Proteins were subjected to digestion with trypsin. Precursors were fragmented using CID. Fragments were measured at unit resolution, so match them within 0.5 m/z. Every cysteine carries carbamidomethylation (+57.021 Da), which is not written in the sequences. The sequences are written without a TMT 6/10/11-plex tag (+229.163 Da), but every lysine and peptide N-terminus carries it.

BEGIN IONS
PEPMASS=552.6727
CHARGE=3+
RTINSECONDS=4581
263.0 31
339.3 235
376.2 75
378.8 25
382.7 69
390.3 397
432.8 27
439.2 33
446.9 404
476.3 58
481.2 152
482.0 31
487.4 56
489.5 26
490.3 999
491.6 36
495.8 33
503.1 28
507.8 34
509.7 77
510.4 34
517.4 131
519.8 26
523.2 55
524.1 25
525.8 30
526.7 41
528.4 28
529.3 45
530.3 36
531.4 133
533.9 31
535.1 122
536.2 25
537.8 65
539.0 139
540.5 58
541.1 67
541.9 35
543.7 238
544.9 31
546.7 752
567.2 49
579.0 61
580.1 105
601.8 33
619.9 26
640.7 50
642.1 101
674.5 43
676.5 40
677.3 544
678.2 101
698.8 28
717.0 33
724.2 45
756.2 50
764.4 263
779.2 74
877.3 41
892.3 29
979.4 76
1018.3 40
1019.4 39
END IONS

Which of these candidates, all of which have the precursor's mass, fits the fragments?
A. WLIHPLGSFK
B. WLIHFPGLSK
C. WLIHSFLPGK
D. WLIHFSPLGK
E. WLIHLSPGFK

E fits best. Matched b and y ion counts: 12 for A, 10 for B, 11 for C, 11 for D and 21 for E.

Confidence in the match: confident, 99%
Assigned peaks:
339.3,y4(2+)
376.2,y1
382.7,y5(2+)
390.3,b4(2+)
439.2,y6(2+)
446.9,b5(2+)
481.2,b6-18(2+)
490.3,b6(2+)
507.8,y7(2+)
523.2,y2
524.1,y2+i
539.0,b7(2+)
546.7,p-18(3+)
567.2,b8(2+)
580.1,y3
642.1,b3
677.3,y4
678.2,y4+i
764.4,y5
779.2,b4
877.3,y6
892.3,b5
979.4,b6